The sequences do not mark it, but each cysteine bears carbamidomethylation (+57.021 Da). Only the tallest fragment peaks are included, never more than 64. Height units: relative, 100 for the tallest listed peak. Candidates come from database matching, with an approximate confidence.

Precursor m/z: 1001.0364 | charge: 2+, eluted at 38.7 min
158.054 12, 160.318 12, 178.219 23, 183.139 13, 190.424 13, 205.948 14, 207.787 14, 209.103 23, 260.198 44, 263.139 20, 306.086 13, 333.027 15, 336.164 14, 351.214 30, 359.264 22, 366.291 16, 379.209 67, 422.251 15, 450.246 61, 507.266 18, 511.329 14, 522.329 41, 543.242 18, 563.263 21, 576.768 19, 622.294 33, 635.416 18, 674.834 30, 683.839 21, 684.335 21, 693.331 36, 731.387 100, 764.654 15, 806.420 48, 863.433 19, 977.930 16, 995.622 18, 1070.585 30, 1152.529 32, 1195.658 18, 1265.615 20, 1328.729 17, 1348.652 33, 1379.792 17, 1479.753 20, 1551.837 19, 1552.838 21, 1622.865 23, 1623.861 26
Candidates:
  AAVHAGN(deam)ALGSSDLTLYVLK (high, 99%)
Formula: C89H145N23O29 | Share of listed intensity explained: 67% | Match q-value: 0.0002 | Protein: Uncharacterized protein (Fjoh_2052, A5FI92) | Residues the ladder does not order: A1-H4, S11-D13, L19-K20
What each peak is:
158.054 12 n/a, 160.318 12 n/a, 178.219 23 n/a, 183.139 13 n/a, 190.424 13 n/a, 205.948 14 n/a, 207.787 14 n/a, 209.103 23 HA internal, 260.198 44 y2, 263.139 20 YV internal, 306.086 13 n/a, 333.027 15 n/a, 336.164 14 n/a, 351.214 30 a4, 359.264 22 y3, 366.291 16 n/a, 379.209 67 b4, 422.251 15 a5, 450.246 61 b5, 507.266 18 b6, 511.329 14 n/a, 522.329 41 y4, 543.242 18 n/a, 563.263 21 n/a, 576.768 19 b13++, 622.294 33 b7, 635.416 18 y5, 674.834 30 b15-H2O++, 683.839 21 b15++, 684.335 21 b15++ 13C, 693.331 36 b8, 731.387 100 n/a, 764.654 15 n/a, 806.420 48 b9, 863.433 19 b10, 977.930 16 n/a, 995.622 18 n/a, 1070.585 30 n/a, 1152.529 32 b13, 1195.658 18 y11, 1265.615 20 b14, 1328.729 17 n/a, 1348.652 33 b15-H2O, 1379.792 17 y13, 1479.753 20 b16, 1551.837 19 y15, 1552.838 21 y15 13C, 1622.865 23 y16, 1623.861 26 y16 13C

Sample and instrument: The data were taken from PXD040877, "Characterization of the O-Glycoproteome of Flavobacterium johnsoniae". Source organism: Flavobacterium johnsoniae UW101. Experimental condition: strain: UW101; extract: SDS-PAGE gel bands, trypsin digest. Peptides were generated by digestion with trypsin. Spectra were acquired on Orbitrap Fusion Lumos.